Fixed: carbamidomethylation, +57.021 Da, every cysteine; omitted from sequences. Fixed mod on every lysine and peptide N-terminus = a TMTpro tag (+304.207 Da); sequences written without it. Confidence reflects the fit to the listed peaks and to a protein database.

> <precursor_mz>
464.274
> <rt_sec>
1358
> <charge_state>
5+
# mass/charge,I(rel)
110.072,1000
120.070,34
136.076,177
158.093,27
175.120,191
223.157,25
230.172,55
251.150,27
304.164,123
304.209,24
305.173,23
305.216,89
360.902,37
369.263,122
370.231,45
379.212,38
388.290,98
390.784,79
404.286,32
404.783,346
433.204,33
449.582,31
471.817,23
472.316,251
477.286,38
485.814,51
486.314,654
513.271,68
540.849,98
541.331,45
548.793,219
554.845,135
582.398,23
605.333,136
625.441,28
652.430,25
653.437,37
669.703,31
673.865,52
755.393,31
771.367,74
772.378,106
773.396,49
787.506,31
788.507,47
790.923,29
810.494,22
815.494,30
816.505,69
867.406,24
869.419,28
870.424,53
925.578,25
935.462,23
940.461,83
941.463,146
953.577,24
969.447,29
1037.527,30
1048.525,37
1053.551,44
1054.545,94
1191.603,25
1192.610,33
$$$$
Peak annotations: 110.072 is Imm-H | 136.076 is Imm-Y | 158.093 is y1-NH3 | 175.120 is y1 | 223.157 is internal HL-CO | 251.150 is internal HL | 304.164 is y2 | 305.216 is tag ion | 369.263 is b1^2 | 370.231 is b4^3 | 404.783 is b2^2 | 433.204 is y3 | 449.582 is y8^3 | 486.314 is b3^2 | 513.271 is y5^2 | 548.793 is y6^2 | 554.845 is b4^2 | 605.333 is y7^2 | 673.865 is y8^2 | 755.393 is y9^2 | 790.923 is y10^2 | 1192.610 is y7-NH3
Peptide matches:
#1 KAYHLACKEER, probability 0.99
Mods: only the fixed ones
Elemental formula: C84[13C]21H172N22[15N]6O27S
Monoisotopic mass: 2316.3194 Da
Intensity explained: 62%
Observed mass: 2316.334 Da
Order not fixed by the main ion series: C7-K8

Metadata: The sample derives from Mus musculus. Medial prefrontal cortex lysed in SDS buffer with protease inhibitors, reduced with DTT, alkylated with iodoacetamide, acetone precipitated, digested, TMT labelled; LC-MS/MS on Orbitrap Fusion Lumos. The sample: material: medial prefrontal cortex. Enzymatic digestion was performed using trypsin. Spectra from Orbitrap Fusion Lumos.